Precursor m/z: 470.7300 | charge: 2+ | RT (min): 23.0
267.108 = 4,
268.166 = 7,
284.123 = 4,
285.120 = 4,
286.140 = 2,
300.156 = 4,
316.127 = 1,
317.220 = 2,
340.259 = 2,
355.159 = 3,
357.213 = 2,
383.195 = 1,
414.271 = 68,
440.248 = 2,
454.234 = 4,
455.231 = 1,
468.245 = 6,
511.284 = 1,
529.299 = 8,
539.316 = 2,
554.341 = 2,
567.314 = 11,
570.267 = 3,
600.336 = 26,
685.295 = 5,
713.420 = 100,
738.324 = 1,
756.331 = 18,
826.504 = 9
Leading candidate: ALADVWEH (confidence 0.90)
Share of listed intensity explained: 12%; Backbone bonds with an ion: 4 of 7; Neutral mass: 939.445 Da; Termini: one end was not made by the enzyme; Residues the ladder does not order: A1-L2, V5-W6, E7-H8
Fragment annotation: 756.331: y6 | 685.295: y5 | 285.120: y2 | 267.108: y2-H2O | 570.267: y4 | 738.324: y6-H2O

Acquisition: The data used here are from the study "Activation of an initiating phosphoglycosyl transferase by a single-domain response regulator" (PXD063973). Sample from Myxococcus xanthus DK 1622. Recorded for this sample: strain: DK1622 background; material: cells. The proteins had been digested by trypsin. Instrument used: Orbitrap Exploris 480. Fragmentation used: HCD.